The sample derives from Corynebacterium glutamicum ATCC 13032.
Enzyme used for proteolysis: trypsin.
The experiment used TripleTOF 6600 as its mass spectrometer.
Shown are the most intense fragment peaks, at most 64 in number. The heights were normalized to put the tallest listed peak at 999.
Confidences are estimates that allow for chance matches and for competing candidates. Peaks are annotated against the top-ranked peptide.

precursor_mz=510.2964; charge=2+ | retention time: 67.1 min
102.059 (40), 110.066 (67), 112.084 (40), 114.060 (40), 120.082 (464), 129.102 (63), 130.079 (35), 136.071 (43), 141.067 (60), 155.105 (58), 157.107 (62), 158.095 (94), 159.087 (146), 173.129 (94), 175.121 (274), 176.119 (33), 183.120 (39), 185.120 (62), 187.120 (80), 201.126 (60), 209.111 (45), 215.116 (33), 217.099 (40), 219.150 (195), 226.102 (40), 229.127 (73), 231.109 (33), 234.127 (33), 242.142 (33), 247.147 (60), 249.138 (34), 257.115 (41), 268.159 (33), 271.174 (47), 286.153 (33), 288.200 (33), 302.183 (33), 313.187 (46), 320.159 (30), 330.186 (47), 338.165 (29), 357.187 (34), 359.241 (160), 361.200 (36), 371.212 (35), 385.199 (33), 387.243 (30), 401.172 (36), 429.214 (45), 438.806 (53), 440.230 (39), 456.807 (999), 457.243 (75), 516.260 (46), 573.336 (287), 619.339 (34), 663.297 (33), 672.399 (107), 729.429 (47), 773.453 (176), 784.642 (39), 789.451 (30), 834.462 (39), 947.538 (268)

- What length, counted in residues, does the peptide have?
  9 amino acid residues.

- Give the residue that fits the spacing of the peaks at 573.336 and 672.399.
  For a gap of 99.063, the match is valine (V), with residue mass 99.068.

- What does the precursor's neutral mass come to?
  Neutral mass = 2 × (m/z − 1.00728) = 1018.578 Da.

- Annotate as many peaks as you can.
  175.121 (y1+); 359.241 (y3+); 573.336 (y5+); 672.399 (y6+); 773.453 (y7+); 247.147 (b2+); 157.107 (y1-H2O+); 158.095 (y1-NH3+); 229.127 (y2-NH3+); 457.243 (y4-NH3+); 330.186 (b3-H2O+); 219.150 (a2+); 120.082 (imm(F))

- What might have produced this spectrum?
  VFTVVDLAR, 0.99

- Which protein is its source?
  Protein-tyrosine-phosphatase (Cgl0345, Q8NTG2), residues 107 to 115.